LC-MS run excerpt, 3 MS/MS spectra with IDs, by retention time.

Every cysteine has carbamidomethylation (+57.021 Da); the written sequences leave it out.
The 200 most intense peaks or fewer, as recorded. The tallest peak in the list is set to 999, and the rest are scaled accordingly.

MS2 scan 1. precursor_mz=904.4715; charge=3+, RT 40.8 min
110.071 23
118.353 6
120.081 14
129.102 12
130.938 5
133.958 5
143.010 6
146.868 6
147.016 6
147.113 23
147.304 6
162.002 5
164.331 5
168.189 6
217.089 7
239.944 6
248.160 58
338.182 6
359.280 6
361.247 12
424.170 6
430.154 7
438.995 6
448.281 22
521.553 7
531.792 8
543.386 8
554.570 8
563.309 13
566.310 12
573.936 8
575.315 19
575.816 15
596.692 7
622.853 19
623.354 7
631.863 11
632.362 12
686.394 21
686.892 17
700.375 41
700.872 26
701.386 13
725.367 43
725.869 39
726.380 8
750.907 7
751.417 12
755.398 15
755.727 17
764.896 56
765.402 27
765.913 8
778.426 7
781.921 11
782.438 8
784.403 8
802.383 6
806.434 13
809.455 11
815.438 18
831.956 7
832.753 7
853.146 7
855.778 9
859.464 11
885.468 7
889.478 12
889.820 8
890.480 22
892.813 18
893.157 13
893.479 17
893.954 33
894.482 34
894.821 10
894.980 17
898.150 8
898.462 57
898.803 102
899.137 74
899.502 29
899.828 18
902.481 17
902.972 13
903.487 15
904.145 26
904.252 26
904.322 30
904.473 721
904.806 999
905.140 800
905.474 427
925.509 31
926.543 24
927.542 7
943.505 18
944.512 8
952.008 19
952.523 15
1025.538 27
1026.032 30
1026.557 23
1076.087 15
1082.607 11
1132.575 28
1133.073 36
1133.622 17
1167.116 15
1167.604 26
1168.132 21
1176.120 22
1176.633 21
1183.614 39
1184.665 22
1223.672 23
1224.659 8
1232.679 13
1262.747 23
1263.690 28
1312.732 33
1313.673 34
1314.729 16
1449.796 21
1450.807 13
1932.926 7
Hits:
#1 VTGPRLVSN(deam)HSLHETSSVFVDSLTK (prob. 99%)
Peak assignments:
* 110.07 = Imm-H
* 120.08 = Imm-F
* 129.10 = y1-H2O
* 147.11 = y1
* 248.16 = y2
* 338.18 = int HSL
* 361.25 = y3
* 448.28 = y4
* 531.79 = b10^2
* 563.31 = y5
* 566.31 = b11-H2O^2
* 575.32 = b11^2
* 575.82 = b11^2+i
* 622.85 = b12-H2O^2
* 623.35 = b12-H2O^2+i
* 700.38 = b13^2
* 700.87 = b13^2+i
* 725.37 = y13^2
* 725.87 = y13^2+i
* 764.90 = b14^2
* 765.40 = b14^2+i
* 781.92 = y14^2
* 806.43 = b15-H2O^2
* 809.46 = y7
* 815.44 = b15^2
* 890.48 = y8-H2O
* 893.95 = y16^2
* 898.46 = prec-H2O^3
* 898.80 = prec-H2O^3+i
* 899.14 = prec-H2O^3+2i
* 904.47 = prec^3
* 904.81 = prec^3+i
* 905.14 = prec^3+2i
* 905.47 = prec^3+3i
* 925.51 = b9
* 952.01 = b18^2
* 1025.54 = b19^2
* 1026.03 = b19^2+i
* 1132.58 = b21^2
* 1133.07 = b21^2+i
* 1183.61 = y11

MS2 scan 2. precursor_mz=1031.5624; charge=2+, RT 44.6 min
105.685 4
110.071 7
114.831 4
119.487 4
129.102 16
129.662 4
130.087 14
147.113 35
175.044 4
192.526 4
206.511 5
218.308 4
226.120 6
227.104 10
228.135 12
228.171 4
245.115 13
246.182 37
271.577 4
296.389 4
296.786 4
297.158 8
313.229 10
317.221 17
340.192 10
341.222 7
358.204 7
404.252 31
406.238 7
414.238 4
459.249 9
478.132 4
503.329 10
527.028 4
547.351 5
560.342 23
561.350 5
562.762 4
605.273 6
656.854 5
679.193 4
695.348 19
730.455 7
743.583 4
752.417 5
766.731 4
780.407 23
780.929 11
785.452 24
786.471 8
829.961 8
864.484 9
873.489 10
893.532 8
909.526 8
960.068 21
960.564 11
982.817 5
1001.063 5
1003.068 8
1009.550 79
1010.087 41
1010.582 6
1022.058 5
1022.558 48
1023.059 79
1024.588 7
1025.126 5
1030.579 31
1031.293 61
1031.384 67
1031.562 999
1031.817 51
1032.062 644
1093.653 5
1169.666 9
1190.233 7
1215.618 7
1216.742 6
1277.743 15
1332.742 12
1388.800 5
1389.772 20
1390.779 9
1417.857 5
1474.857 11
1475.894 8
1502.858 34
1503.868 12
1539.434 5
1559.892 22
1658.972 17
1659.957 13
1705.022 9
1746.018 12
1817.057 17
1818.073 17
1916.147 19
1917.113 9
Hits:
#1 (ac)-TTLTGLRPGTEYGIGVSAVK (prob. 99%)
Peak assignments:
* 129.10 = y1-H2O
* 130.09 = y1-NH3
* 147.11 = y1
* 227.10 = b2-H2O
* 228.14 = int GIG
* 228.17 = y2-H2O
* 245.12 = b2
* 246.18 = y2
* 317.22 = y3
* 340.19 = b3-H2O
* 358.20 = b3
* 404.25 = y4
* 459.25 = b4
* 503.33 = y5
* 560.34 = y6
* 561.35 = y6+i
* 695.35 = b13^2
* 730.46 = y8
* 780.41 = b15^2
* 785.45 = b7
* 829.96 = b16^2
* 864.48 = b8-H2O
* 909.53 = y18^2
* 1022.56 = y10
* 1023.06 = prec-NH3^2
* 1031.56 = prec^2
* 1032.06 = prec^2+i

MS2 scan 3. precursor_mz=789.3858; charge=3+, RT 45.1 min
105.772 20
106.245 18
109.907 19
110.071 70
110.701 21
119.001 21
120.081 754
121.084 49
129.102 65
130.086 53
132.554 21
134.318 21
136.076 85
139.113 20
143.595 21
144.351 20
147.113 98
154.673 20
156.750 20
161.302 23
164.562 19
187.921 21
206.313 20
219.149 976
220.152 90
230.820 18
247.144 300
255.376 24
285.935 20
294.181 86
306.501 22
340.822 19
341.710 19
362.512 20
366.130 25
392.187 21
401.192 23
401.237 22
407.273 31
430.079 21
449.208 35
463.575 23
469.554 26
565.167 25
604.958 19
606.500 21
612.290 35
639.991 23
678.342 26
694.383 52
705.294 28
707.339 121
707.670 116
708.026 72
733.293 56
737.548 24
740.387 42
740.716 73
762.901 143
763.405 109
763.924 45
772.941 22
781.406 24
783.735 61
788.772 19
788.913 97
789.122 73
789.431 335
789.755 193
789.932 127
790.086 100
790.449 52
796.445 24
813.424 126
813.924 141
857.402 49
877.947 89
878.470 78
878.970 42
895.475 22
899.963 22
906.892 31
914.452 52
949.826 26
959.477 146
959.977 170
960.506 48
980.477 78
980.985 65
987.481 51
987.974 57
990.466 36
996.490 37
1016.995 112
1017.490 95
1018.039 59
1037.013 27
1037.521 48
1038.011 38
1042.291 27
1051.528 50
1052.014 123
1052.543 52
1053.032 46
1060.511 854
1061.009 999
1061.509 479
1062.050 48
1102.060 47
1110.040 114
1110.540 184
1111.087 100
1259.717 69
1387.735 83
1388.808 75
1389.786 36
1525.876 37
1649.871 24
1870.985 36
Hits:
#1 FVSDYETHGAGFSIRYEIFK (prob. 99%)
Peak assignments:
* 110.07 = Imm-H
* 120.08 = Imm-F
* 121.08 = Imm-F+i
* 129.10 = y1-H2O
* 130.09 = y1-NH3
* 136.08 = Imm-Y
* 147.11 = y1
* 219.15 = a2
* 220.15 = a2+i
* 247.14 = b2
* 294.18 = y2
* 366.13 = int SDY
* 449.21 = b4
* 694.38 = y12^2
* 707.34 = y18^3
* 707.67 = y18^3+i
* 762.90 = y13^2
* 763.41 = y13^2+i
* 813.42 = y14^2
* 813.92 = y14^2+i
* 877.95 = y15^2
* 959.48 = y16^2
* 959.98 = y16^2+i
* 1017.00 = y17^2
* 1017.49 = y17^2+i
* 1060.51 = y18^2
* 1061.01 = y18^2+i
* 1061.51 = y18^2+2i
* 1110.04 = y19^2
* 1110.54 = b19^2
* 1387.74 = y12

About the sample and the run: This sample is of Homo sapiens origin. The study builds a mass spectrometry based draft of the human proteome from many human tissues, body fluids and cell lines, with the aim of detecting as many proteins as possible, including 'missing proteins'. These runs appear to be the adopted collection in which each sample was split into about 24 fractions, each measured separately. Digest: trypsin. Fragmentation = HCD.